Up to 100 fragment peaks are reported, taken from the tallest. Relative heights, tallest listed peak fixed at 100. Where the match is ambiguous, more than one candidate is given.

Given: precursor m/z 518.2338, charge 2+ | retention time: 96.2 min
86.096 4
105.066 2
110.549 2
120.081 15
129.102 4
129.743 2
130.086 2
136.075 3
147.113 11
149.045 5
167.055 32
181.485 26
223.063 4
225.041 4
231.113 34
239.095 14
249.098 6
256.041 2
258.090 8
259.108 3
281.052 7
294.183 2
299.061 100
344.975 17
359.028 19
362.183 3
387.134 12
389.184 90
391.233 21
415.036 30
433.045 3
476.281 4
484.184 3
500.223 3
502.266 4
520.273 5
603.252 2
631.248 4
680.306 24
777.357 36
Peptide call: [-17.0265]-QFPC[+57.0215]EPFK (confident)
Mods: cyclisation to pyroglutamate on the N-terminus and carbamidomethylation on C4
Elemental formula: C49H66N10O13S
Explained intensity: 48%
Organism: Homo sapiens
Precursor neutral mass: 1034.453 Da
Order taken from the database: Q1-F2
Fragment ions: 120.081 [immonium F], 129.102 [y1-H2O], 130.086 [y1-NH3], 147.113 [y1], 231.113 [a2], 258.090 [internal-PC[+57.0215]], 259.108 [b2], 294.183 [y2], 387.134 [internal-PC[+57.0215]E], 389.184 [y6^2], 391.233 [y3], 484.184 [internal-PC[+57.0215]EP], 502.266 [y4-H2O], 520.273 [y4], 680.306 [y5], 777.357 [y6]

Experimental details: The material is from Homo sapiens. The study asks which post-translational modifications leucyl-tRNA synthetase (LARS) acquires when cells are stimulated with amino acids, linked to its lysosomal, mTORC1-activating role. FLAG-tagged LARS expressed in HEK293T cells was affinity-purified after 24 h amino acid starvation or after 1 h amino acid restimulation, and the LARS gel band was analysed for phosphorylation. Proteins were proteolysed with trypsin. Instrument of acquisition: Orbitrap Eclipse.